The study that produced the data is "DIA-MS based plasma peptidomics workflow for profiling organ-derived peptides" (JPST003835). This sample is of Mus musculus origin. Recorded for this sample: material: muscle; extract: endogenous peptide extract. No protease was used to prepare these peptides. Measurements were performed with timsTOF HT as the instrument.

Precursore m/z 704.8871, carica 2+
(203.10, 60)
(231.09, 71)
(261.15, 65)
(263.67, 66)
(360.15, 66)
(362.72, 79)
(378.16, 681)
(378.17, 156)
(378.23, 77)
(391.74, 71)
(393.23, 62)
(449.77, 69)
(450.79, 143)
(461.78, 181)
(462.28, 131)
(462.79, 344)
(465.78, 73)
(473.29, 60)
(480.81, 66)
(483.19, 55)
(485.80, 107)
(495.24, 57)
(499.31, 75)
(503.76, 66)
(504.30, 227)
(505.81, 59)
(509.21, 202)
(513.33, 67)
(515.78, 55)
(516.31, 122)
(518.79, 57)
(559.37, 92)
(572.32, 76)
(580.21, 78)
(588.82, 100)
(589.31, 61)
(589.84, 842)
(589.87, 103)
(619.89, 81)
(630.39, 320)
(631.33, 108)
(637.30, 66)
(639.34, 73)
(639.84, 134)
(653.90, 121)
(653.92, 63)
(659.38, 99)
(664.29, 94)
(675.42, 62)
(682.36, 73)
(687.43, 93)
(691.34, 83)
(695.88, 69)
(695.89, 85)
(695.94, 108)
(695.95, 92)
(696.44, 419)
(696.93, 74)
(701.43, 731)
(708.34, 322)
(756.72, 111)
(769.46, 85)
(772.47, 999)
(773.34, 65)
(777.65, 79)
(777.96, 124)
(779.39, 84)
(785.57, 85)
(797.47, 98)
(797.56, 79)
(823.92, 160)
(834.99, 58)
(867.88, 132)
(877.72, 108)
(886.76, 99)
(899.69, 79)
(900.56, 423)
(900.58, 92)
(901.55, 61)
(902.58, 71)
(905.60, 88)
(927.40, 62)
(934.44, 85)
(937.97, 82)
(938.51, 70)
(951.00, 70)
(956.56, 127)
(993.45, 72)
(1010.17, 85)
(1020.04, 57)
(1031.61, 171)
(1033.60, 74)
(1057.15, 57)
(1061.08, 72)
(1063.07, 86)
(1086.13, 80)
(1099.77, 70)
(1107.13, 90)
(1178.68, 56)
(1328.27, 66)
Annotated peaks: 203.10 = a2+, 231.09 = b2+, 360.15 = b3-H2O+, 378.16 = b3+, 378.23 = y8-NH3++, 450.79 = y9++, 495.24 = b9-NH3++, 503.76 = b9++, 509.21 = b4+, 516.31 = y10++, 559.37 = y5+, 588.82 = b11++, 589.84 = y11++, 630.39 = y6+, 637.30 = b5+, 639.34 = b12++, 695.88 = prec-H2O++, 701.43 = y7+, 708.34 = b6+, 772.47 = y8+, 779.39 = b7+, 900.56 = y9+, 1031.61 = y10+, 1178.68 = y11+
Interpretation: TEFMKAAARGLTL
Confidence: 0.99
Other candidates: -
PTMs: none
Calculated monoisotopic mass: 1407.7544 Da
Precursor mass error: +3.7 ppm
Share of listed intensity explained: 45%
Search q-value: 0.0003
Order taken from the database: T1-E2, G10-L11